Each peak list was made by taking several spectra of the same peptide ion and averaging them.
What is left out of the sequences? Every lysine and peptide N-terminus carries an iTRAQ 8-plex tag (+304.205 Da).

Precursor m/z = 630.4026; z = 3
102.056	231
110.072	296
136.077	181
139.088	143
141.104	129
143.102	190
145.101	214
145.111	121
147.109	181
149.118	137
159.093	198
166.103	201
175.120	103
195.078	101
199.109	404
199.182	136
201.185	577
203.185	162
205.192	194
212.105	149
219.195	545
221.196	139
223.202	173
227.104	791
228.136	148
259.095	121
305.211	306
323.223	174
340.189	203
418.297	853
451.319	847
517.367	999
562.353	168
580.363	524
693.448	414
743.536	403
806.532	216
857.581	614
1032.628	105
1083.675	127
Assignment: LVLINPELLEK
Conf.: 99%
Next best: none close
Modifications: only the fixed ones
Matched intensity: 63%
Bond coverage: 8 of 10
From protein: Peptide deformylase (def, P0A6K3)
Identified fragments:
451.32 → y(1)
580.36 → y(2)
693.45 → y(3)
806.53 → y(4)
1032.63 → y(6)
418.30 → b(1)
517.37 → b(2)
743.54 → b(4)
857.58 → b(5)
1083.68 → b(7)
562.35 → y(2)-18
199.11 → PE-28 internal
212.11 → NP internal
227.10 → PE internal
228.14 → IN internal
340.19 → PEL internal
102.06 → Imm-E
305.21 → cleaved tag

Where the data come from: The specimen is from Escherichia coli. Tandem mass spectra were obtained by HCD.